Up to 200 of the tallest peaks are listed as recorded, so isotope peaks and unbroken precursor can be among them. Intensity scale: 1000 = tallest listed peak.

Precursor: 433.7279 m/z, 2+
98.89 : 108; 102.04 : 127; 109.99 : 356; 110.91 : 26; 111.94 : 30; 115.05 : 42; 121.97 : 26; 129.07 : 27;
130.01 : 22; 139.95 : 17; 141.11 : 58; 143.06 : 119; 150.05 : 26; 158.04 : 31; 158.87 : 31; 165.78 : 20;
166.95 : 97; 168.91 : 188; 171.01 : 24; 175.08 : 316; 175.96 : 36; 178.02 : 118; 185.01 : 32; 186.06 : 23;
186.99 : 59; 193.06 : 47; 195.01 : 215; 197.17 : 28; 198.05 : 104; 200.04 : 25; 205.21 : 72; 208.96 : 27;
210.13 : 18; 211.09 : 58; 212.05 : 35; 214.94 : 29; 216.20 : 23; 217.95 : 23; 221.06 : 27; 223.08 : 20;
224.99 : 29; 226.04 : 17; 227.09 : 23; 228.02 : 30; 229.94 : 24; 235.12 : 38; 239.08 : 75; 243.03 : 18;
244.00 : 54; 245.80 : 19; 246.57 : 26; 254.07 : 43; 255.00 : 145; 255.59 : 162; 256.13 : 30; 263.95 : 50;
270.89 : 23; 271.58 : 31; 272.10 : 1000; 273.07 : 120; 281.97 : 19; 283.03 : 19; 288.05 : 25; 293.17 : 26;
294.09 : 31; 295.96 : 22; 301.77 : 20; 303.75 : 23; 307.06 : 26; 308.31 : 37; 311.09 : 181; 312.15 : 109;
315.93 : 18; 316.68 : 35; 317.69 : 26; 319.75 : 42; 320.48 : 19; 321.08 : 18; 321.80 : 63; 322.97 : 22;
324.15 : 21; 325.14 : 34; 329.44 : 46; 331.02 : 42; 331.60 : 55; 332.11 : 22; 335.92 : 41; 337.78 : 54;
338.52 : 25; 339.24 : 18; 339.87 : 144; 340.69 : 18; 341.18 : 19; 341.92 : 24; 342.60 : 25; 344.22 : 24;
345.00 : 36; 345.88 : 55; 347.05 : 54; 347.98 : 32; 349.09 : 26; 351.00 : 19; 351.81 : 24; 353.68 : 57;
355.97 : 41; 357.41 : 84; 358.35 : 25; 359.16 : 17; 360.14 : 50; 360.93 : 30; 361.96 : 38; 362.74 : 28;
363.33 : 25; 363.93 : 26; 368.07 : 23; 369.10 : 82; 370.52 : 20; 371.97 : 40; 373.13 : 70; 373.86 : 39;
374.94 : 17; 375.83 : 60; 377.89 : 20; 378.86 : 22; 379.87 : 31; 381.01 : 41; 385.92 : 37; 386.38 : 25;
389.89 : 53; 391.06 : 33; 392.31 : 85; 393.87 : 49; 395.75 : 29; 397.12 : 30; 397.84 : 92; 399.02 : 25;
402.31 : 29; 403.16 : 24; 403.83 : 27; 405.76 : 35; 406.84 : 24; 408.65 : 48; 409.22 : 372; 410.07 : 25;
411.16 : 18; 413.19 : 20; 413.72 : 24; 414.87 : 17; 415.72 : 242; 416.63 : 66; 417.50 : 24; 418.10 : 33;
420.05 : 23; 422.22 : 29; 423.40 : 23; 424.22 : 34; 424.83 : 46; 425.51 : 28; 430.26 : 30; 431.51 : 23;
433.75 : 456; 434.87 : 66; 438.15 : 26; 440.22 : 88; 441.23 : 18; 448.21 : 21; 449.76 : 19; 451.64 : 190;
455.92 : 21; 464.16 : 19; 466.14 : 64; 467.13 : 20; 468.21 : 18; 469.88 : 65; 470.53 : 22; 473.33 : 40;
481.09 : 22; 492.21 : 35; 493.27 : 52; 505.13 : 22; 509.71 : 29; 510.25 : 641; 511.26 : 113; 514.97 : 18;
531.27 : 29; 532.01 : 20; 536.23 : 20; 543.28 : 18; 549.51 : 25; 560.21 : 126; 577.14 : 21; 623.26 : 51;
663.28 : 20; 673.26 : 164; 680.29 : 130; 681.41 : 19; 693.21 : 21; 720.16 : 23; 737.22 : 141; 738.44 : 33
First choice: EGGLTHPR [secure, 99%]
Theoretical neutral mass: 865.4406 Da
Error: +0.7 ppm
Matched intensity: 33%
Bond coverage: 7 of 7
Measured neutral mass: 865.441 Da
Order not shown by the fragments: none
Peak annotations: 272.10 y2, 510.25 y4, 409.22 y3, 109.99 imm H, 175.08 y1, 168.91 b2-H2O, 255.59 y4^2, 737.22 y7, 680.29 y6, 102.04 a1, 511.26 y4+i, 440.22 b5-H2O, 369.10 y7^2, 186.99 b2, 244.00 b3, 410.07 y3+i, 681.41 y6+i, 441.23 b5-H2O+i

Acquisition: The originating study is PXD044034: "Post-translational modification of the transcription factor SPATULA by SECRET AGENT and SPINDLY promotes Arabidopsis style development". Biological source: Arabidopsis thaliana. The sample: material: inflorescence. Proteolytic enzyme: trypsin. Instrument: Orbitrap Fusion (fragmentation by HCD). Fragment tolerance: 0.5 m/z.